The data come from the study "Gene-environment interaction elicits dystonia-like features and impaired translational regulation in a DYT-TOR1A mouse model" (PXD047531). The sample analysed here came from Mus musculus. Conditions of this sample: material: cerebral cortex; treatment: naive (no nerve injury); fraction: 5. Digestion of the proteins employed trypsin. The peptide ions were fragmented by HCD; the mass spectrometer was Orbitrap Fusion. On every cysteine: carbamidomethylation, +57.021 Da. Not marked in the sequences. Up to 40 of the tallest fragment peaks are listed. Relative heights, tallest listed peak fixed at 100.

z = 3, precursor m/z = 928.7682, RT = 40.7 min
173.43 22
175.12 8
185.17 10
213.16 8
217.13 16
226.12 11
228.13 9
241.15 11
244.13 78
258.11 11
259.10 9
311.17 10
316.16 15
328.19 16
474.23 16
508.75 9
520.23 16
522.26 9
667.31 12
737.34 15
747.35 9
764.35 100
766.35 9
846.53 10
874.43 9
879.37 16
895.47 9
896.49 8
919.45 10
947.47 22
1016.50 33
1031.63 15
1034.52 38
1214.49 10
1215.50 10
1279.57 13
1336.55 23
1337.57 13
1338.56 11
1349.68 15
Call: [Gln->pyro-Glu]-QPAWRDPLSPFAVGGDDLDPFGCQR, 0.90
Monoisotopic mass: 2783.2762 Da
Precursor error: +2.4 ppm
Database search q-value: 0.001
Protein's organism: Mus musculus
Measured neutral mass: 2783.283 Da
Identified fragments: {"175.12": "y1", "228.13": "internal AVG", "316.16": "internal PFA", "474.23": "b8²⁺", "508.75": "b9-H2O²⁺", "520.23": "y4", "737.34": "b6", "764.35": "y6", "879.37": "y7", "947.47": "b8", "1016.50": "b9-H2O", "1034.52": "b9", "1336.55": "y12", "1349.68": "b12"}